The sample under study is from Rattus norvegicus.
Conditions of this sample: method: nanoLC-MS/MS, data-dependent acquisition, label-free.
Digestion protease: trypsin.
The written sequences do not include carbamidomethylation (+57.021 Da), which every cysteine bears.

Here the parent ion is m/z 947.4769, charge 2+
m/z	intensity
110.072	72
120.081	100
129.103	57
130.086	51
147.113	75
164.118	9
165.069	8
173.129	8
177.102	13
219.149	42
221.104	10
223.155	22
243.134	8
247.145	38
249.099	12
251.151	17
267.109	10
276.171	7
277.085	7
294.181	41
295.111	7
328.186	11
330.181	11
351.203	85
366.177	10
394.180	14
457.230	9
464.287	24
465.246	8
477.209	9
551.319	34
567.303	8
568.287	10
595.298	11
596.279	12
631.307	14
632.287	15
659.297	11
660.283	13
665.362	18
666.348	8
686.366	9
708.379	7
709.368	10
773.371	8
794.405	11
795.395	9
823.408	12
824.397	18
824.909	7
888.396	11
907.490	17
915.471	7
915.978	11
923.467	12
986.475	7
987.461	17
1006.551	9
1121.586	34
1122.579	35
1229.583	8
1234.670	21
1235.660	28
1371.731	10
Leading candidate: VFM(ox)Q(deam)HIDVLENSLGFK
How sure: 99%
Calculated mass: 1892.9342 Da
Mass error: +2.6 ppm
Explained intensity: 84%
Bonds covered: 14 of 15
Measured neutral mass: 1892.939 Da
Fragment annotation:
  110.072 imm. H
  120.081 imm. F
  129.103 y1-H2O
  130.086 y1-NH3
  147.113 y1
  219.149 a2
  223.155 internal HI-CO
  243.134 internal LE
  247.145 b2
  251.151 internal HI
  267.109 internal Q(deam)H
  276.171 y2-H2O
  277.085 internal M(ox)Q(deam)
  294.181 y2
  295.111 internal FM(ox)
  328.186 internal IDV
  330.181 b3-CH4SO
  351.203 y3
  366.177 internal HID
  394.180 b3
  457.230 internal DVLE
  464.287 y4
  465.246 internal HIDV
  551.319 y5
  596.279 b5-CH4SO
  632.287 a5
  660.283 b5
  665.362 y6
  686.366 y12^2
  709.368 b6-CH4SO
  773.371 b6
  794.405 y7
  824.397 b7-CH4SO
  888.396 b7
  907.490 y8
  915.471 p-CH4SO^2
  915.978 p-CH4SO^2 13C
  923.467 b8-CH4SO
  987.461 b8
  1006.551 y9
  1121.586 y10
  1122.579 y10 13C
  1229.583 b10
  1234.670 y11
  1371.731 y12